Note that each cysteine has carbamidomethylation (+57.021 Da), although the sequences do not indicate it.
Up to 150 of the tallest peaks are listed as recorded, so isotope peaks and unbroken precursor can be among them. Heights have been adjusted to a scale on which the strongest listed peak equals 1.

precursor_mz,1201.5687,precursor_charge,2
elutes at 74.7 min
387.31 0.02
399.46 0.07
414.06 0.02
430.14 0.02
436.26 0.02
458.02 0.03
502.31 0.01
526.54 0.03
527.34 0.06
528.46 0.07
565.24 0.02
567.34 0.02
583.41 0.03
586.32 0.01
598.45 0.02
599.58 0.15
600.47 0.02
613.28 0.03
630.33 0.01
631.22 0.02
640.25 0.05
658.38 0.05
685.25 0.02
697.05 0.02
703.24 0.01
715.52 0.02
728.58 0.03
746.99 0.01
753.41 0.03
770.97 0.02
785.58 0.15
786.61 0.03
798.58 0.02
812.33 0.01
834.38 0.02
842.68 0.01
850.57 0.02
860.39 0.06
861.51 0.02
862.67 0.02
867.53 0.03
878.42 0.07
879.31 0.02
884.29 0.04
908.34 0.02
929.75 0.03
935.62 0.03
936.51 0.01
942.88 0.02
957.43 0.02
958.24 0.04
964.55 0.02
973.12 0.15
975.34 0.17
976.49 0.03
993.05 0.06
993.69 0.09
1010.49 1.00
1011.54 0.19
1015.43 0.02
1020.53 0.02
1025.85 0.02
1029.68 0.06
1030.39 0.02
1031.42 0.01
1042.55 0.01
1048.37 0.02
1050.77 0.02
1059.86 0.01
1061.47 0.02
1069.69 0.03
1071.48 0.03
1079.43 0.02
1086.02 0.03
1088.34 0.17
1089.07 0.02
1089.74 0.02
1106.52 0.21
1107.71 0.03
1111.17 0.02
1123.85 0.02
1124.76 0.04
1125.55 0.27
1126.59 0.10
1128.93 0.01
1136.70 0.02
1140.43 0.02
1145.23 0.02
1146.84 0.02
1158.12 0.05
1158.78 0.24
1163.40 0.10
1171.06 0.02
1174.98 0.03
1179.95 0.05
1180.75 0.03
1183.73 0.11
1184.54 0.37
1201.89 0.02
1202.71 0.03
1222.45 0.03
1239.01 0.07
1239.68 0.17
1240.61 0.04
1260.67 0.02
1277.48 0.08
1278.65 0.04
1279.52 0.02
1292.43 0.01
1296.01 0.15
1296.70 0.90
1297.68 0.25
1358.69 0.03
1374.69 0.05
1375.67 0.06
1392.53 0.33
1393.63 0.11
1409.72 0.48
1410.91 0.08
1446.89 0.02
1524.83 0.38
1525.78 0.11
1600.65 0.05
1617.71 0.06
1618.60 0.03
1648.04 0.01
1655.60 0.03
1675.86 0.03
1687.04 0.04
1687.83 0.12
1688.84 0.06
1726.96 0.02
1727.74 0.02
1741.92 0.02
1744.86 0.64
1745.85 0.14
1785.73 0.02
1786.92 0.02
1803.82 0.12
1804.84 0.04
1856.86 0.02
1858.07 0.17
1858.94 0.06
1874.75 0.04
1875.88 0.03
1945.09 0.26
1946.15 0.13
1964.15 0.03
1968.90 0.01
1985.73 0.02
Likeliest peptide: ACLISLGYDIGNDPQGEAEFAR(+6.02) (99%)
Modifications: a heavy SILAC label on R22
Formula: C97[13C]6H158N28O36S
Monoisotopic mass: 2401.1316 Da
Precursor error: -3.6 ppm
Matched intensity: 73%
Cleavages seen: 16 of 21
Protein: Alpha-actinin-1 (Actn1, Q7TPR4)
Precursor neutral mass: 2401.123 Da
Order not fixed by the main ion series: A1-L3, P14-Q15, F20-R22
Fragment matches: 399.46 [y3], 527.34 [b5-18], 528.46 [y4], 599.58 [y5], 600.47 [y5 M+1], 658.38 [b6], 728.58 [y6], 785.58 [y7], 786.61 [y7 M+1], 850.57 [a8], 860.39 [b8-18], 861.51 [b8-18 M+1], 878.42 [b8], 879.31 [b8 M+1], 929.75 [y17^2], 973.12 [y18^2], 975.34 [b9-18], 976.49 [b9-18 M+1], 993.69 [b9], 1010.49 [y9], 1011.54 [y9 M+1], 1029.68 [y19^2], 1106.52 [b10], 1125.55 [y10], 1126.59 [y10 M+1], 1163.40 [b11], 1239.68 [y11], 1240.61 [y11 M+1], 1277.48 [b12], 1296.70 [y12], 1297.68 [y12 M+1], 1374.69 [b13-18], 1375.67 [b13-17], 1392.53 [b13], 1393.63 [b13 M+1], 1409.72 [y13], 1410.91 [y13 M+1], 1524.83 [y14], 1525.78 [y14 M+1], 1600.65 [b15-17], 1617.71 [b15], 1618.60 [b15 M+1], 1687.83 [y15], 1688.84 [y15 M+1], 1744.86 [y16], 1745.85 [y16 M+1], 1785.73 [b17-18], 1803.82 [b17], 1804.84 [b17 M+1], 1856.86 [b18-18], 1858.07 [y17], 1858.94 [y17 M+1], 1874.75 [b18], 1875.88 [b18 M+1], 1945.09 [y18], 1946.15 [y18 M+1]

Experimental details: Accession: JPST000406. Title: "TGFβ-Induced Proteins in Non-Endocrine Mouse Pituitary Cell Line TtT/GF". Taxon: Mus musculus. Sample conditions: strain: TtT/GF; material: cultured cells; silac mix: vehicle (light) and TGFβ (heavy); fraction: fraction 2. Protein digestion was performed with trypsin. Instrument: LTQ Orbitrap. Low-resolution MS/MS; allow 0.5 m/z on fragment masses.